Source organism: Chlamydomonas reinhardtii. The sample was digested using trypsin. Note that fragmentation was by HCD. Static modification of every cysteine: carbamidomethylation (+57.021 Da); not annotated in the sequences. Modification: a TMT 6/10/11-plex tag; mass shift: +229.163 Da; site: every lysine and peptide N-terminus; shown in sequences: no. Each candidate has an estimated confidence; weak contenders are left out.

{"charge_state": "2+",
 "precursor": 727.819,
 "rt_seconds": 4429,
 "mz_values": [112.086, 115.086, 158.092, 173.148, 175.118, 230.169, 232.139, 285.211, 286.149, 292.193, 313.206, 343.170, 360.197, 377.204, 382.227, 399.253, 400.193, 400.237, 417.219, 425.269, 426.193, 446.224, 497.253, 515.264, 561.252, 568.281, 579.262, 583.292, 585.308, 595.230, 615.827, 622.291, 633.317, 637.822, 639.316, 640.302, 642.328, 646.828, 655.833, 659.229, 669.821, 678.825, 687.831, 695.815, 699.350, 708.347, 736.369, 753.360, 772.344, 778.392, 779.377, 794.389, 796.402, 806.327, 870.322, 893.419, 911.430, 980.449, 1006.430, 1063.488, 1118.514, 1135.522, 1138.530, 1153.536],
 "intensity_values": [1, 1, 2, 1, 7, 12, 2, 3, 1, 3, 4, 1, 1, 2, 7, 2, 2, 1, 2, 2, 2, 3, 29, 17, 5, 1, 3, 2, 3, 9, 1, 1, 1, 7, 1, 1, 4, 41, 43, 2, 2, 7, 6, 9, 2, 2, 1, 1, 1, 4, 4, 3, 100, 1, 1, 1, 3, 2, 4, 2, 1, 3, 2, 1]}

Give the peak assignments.
y1 +R = 175.12, y4 +GGA = 360.20, y5 +G = 417.22, y7 +PA = 585.31, y8 +G = 642.33, y9 +G = 699.35, y10 +P = 796.40, y11 +D = 911.43, b1 +M[+15.9949] = 377.20, b3 +S[+79.9663]D = 659.23, b6 +PGG = 870.32, y1-17 = 158.09, y3-17 = 286.15, y4-17 = 343.17, y5-17 = 400.19, y7-17 = 568.28, y10-17 = 779.38, y11-18 = 893.42, y12-98 = 980.45, b2-98 = 446.22, b3-98 = 561.25, b3-64 = 595.23, b6-98 = 772.34, b6-64 = 806.33, p-98^2 = 678.83, p-64^2 = 695.82, imm. R-17 = 112.09, cleaved tag = 230.17

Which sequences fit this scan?
1. M[+15.9949]S[+79.9663]DPGGPAGGGAR (0.99)

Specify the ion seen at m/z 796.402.
m/z 796.402, ion y10, the last 10 residues (PGGPAGGGAR), charge 1+.